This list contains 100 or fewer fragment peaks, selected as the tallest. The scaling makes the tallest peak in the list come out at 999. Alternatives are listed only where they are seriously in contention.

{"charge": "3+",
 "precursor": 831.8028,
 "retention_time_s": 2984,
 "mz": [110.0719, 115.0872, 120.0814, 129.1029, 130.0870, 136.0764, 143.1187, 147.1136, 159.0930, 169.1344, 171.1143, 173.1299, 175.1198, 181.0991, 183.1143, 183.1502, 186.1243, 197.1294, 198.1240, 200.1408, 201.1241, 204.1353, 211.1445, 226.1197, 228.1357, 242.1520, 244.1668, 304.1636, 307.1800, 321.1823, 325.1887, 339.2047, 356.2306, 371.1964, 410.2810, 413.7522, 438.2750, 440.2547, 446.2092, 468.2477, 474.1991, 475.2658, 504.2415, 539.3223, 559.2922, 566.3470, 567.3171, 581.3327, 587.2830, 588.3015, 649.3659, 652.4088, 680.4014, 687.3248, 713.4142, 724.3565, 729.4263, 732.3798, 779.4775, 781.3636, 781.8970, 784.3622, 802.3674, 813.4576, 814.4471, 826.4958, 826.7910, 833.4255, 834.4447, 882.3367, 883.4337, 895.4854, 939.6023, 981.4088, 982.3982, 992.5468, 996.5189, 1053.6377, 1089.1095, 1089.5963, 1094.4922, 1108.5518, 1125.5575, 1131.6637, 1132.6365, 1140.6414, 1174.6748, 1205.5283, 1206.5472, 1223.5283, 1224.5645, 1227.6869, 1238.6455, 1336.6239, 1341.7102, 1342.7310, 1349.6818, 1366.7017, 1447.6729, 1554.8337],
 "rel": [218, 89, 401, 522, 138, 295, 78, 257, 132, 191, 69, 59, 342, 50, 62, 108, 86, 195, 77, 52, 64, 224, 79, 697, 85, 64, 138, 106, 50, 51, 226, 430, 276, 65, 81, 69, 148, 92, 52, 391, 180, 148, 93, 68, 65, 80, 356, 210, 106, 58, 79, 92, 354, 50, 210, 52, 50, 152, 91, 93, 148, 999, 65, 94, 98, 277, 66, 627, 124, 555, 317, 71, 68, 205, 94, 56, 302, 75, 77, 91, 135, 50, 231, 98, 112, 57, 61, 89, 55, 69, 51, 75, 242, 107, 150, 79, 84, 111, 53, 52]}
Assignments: 147.11 (y(1)) | 204.14 (y(2)) | 1140.64 (y(11)) | 1227.69 (y(12)) | 1341.71 (y(13)) | 1554.83 (y(15)) | 566.35 (b(5)) | 713.41 (b(6)) | 826.50 (b(7)) | 413.75 (b(7)(2+)) | 1053.64 (b(9)) | 1089.11 (b(20)(2+)) | 129.10 (y(1)-H2O) | 130.09 (y(1)-NH3) | 186.12 (y(2)-H2O) | 356.23 (y(4)-H2O) | 120.08 (imm. F)
Proposed sequence: RQPALFIINVNSGEVRPVEGIGK
P(correct): 0.90
Competing matches: none in contention
Elemental formula: C111H185N33O32 | Calculated mass: 2492.3863 Da | Explained intensity: 19% | Backbone bonds with an ion: 11 of 22 | Measured neutral mass: 2492.387 Da

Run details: The sample was digested using trypsin. Fragmentation: HCD.